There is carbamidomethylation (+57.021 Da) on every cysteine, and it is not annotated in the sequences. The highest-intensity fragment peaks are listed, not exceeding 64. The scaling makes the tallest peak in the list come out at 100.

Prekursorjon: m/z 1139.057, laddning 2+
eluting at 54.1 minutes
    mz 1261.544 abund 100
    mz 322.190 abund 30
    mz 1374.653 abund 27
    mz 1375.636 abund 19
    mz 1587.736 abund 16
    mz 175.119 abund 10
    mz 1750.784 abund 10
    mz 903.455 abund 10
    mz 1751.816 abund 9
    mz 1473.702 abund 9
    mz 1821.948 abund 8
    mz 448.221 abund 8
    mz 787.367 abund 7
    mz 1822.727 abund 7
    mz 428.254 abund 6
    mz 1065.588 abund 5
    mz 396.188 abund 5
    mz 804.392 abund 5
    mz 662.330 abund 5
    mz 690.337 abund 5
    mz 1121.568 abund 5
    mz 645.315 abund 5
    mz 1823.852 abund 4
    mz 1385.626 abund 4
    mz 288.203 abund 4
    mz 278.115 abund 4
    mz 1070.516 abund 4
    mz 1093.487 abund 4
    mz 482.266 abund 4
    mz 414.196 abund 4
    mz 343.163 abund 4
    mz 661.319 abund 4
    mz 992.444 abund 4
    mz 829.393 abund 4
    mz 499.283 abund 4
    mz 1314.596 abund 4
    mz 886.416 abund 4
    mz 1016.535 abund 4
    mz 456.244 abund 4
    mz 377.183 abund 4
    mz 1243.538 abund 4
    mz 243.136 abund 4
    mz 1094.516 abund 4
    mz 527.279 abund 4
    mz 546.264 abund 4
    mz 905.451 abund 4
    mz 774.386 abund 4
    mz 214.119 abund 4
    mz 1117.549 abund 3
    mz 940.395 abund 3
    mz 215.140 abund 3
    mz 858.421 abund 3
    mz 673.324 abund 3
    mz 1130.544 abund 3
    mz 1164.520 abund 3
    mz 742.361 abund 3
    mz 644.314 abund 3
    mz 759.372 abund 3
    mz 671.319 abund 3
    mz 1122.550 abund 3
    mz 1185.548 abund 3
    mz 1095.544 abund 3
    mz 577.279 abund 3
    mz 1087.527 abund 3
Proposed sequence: LEGGVAYNVIPATM[Dioxidation]SASFDFR
Certainty: very likely, 85%
Formula: C101H153N25O33S
Matched intensity: 65%
Cleavages seen: 13 of 20
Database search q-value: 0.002
Source protein: Aminoacylase-1 (ACY1, Q03154)
Residues whose order the peaks leave open: L1-E2, G3-V5, A12-M14, S17-D19
Peaks accounted for: 175.119: y1; 322.190: y2; 671.319: y5; 742.361: y6; 829.393: y7; 1164.520: y10; 1261.544: y11; 1374.653: y12; 1473.702: y13; 1587.736: y14; 1750.784: y15; 243.136: b2; 456.244: b5; 527.279: b6; 690.337: b7; 804.392: b8; 903.455: b9; 1016.535: b10; 1243.538: y11-18; 787.367: b8-17; 886.416: b9-17; 1823.852: b18-17; 215.140: a2; 499.283: a6; 1130.544: parent-17^2; 214.119: internal NV; 278.115: internal YN; 343.163: internal EGGV; 377.183: internal YNV; 448.221: internal VAYN

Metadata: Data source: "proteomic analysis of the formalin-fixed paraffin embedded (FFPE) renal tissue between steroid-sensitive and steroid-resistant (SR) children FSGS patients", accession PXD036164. Derived from Homo sapiens. Cleavage enzyme: trypsin. Instrument and fragmentation method: Q Exactive HF, HCD.